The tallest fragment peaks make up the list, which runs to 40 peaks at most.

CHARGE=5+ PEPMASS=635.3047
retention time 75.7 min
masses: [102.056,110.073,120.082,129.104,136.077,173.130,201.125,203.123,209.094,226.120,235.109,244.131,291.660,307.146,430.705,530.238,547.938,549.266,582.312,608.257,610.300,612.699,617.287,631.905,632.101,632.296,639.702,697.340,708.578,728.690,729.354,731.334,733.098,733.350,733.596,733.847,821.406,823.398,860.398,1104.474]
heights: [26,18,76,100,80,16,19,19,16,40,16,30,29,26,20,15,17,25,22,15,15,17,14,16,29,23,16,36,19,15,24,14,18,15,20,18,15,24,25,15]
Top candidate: DKVMC[Carbamidomethyl]IEHEIKSLEDLQDEYDFKC[Carbamidomethyl]K, probability 90%
Mods: carbamidomethylation on C5 and carbamidomethylation on C24 | Molecular formula: C136H214N34O47S3 | Monoisotopic mass: 3171.4563 Da | Precursor error: +9.7 ppm | Explained intensity: 69% | Backbone bonds with an ion: 7 of 24 | Protein match: Signal transducer and activator of transcription 1-alpha/beta (STAT1, P42224)
Annotated peaks: 102.056 imm E, 110.073 imm H, 120.082 imm F, 129.104 y(1)-H2O, 136.077 imm Y, 173.130 internal-SL-CO, 201.125 internal-SL, 226.120 b(2)-H2O, 244.131 b(2), 291.660 y(4)++, 307.146 y(2), 430.705 y(6)++, 582.312 y(4), 608.257 y(9)-NH3++, 631.905 precursor-NH3^5, 632.101 precursor-NH3^5 13C, 632.296 precursor-NH3^5 13C2, 697.340 y(5), 728.690 b(18)+++, 729.354 b(6)-H2O, 860.398 y(6), 1104.474 y(8)

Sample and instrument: The analysed material came from Homo sapiens. Sample details: extract: whole proteome; method: triplex SILAC (light/medium/heavy), basic reversed-phase fractionation, Q Exactive; silac mix: light lenalidomide 1 uM, medium lenalidomide 10 uM, heavy DMSO; fraction: 03. Digest: trypsin. Fragment ions were generated by HCD.